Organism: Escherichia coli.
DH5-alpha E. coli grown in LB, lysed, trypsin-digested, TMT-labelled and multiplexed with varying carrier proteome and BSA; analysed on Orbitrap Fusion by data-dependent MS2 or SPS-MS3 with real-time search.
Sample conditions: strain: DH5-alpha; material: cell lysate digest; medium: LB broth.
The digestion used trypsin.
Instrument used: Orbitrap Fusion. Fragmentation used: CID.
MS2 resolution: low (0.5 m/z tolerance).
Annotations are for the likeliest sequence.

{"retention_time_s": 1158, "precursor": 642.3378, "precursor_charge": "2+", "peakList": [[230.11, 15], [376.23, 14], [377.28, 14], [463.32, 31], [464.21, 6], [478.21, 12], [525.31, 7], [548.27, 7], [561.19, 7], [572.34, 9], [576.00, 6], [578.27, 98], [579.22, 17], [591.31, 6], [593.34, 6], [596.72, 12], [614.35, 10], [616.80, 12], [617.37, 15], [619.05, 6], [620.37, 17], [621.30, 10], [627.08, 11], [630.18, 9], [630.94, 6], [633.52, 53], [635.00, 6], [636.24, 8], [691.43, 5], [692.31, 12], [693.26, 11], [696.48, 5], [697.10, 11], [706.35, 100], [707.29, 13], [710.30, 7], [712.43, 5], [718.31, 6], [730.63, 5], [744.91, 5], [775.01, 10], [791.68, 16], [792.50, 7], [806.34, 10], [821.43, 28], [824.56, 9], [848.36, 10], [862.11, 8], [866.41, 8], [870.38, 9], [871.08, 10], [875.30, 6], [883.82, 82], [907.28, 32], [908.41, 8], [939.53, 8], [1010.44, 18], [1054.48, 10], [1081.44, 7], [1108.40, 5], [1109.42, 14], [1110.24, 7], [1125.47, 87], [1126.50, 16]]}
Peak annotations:
mz,ion
578.27,y5
693.26,y6
806.34,y7
907.28,y8
478.21,b2
591.31,b3
706.35,b4
866.41,b5
1010.44,b7
1109.42,b8
561.19,y5-NH3
848.36,b5-H2O
1081.44,a8
633.52,prec-H2O(2+)
579.22,y5 13C
707.29,b4 13C
908.41,y8 13C
1110.24,b8 13C
Match: [TMT6plex]-FTIDC[Carbamidomethyl]SGVR
How sure: confident, 99%
Monoisotopic mass: 1282.6543 Da; Backbone bonds with an ion: 7 of 8; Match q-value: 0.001; Protein match: Ubiquinone/menaquinone biosynthesis C-methyltransferase UbiE (ubiE, P0A888); Residues: 54-62; Species: Escherichia coli; Observed mass: 1282.661 Da